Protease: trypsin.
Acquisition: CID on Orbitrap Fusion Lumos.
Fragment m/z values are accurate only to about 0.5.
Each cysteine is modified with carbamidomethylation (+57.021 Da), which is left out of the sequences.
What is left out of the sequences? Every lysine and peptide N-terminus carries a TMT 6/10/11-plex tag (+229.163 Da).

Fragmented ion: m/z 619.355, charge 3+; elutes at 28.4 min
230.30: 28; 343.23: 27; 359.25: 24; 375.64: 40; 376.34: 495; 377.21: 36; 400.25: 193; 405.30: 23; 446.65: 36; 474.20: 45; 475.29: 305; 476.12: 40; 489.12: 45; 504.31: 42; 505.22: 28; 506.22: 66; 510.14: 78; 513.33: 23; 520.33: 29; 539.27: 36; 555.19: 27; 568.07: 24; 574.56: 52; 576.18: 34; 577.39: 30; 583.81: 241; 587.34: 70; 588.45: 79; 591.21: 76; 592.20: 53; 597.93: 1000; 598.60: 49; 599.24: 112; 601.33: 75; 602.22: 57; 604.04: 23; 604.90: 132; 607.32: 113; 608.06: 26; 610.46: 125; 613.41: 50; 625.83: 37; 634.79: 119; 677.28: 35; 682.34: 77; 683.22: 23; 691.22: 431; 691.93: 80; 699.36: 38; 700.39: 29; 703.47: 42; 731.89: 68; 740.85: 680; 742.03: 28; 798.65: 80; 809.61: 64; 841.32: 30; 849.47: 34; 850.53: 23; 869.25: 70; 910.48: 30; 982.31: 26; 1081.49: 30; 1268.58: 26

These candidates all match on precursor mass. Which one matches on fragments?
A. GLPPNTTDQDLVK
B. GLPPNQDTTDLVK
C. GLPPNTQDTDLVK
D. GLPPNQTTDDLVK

A, which is GLPPNTTDQDLVK. The matched b and y ions number 10 for A, 7 for B, 8 for C and 7 for D.

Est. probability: 0.99
Peak annotations: y1-NH3 359.25 | y1 376.34 | y1 13C 377.21 | b2 400.25 | b6++ 405.30 | y2 475.29 | y2 13C 476.12 | b8-H2O++ 504.31 | b8++ 513.33 | y3 588.45 | b10++ 634.79 | b11++ 691.22 | y4 703.47 | b12++ 740.85 | b6 809.61 | b7 910.48 | b10 1268.58